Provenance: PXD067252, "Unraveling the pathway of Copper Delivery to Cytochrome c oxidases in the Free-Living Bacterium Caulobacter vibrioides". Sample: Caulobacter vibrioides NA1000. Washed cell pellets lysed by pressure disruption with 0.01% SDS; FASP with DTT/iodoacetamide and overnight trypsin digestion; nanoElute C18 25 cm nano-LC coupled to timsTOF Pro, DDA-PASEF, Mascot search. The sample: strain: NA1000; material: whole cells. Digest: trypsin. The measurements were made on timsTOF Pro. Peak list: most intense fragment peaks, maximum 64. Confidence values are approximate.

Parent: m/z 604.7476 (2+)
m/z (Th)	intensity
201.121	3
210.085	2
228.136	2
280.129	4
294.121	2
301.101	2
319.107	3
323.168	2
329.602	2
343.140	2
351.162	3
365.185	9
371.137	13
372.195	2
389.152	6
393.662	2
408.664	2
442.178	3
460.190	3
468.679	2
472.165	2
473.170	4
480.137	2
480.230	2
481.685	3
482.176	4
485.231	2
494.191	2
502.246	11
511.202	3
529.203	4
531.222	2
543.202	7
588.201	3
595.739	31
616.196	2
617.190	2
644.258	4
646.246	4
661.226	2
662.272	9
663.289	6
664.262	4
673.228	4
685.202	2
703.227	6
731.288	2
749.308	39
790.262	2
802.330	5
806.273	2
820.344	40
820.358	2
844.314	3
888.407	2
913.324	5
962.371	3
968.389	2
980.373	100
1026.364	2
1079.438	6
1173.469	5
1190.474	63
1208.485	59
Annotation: [(365.185, "y3"), (502.246, "y4"), (662.272, "y5"), (749.308, "y6"), (820.344, "y7"), (980.373, "y8"), (1079.438, "y9"), (389.152, "b3"), (460.190, "b4"), (844.314, "b7"), (644.258, "y5-H2O"), (731.288, "y6-H2O"), (802.330, "y7-H2O"), (962.371, "y8-H2O"), (481.685, "y8-H2O++"), (482.176, "y8-NH3++"), (531.222, "y9-H2O++"), (371.137, "b3-H2O"), (442.178, "b4-H2O"), (529.203, "b5-H2O"), (913.324, "b8-H2O"), (201.121, "a2"), (595.739, "p-H2O++"), (1208.485, "p"), (319.107, "C(cam)AS internal"), (472.165, "SC(cam)HS internal")]
First choice: EVC(cam)ASC(cam)HSMK
Assignment confidence: 99%
Modified residues: carbamidomethylation on C3 and carbamidomethylation on C6; Formula: C46H77N15O17S3; Calculated mass: 1207.4784 Da; Precursor error: +1.9 ppm; Intensity explained: 70%; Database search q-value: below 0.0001; From protein: Cytochrome c1 (CCNA_00507, A0A0H3C704); Protein positions: 57-66; Organism: Caulobacter vibrioides; Order not fixed by the main ion series: S8-K10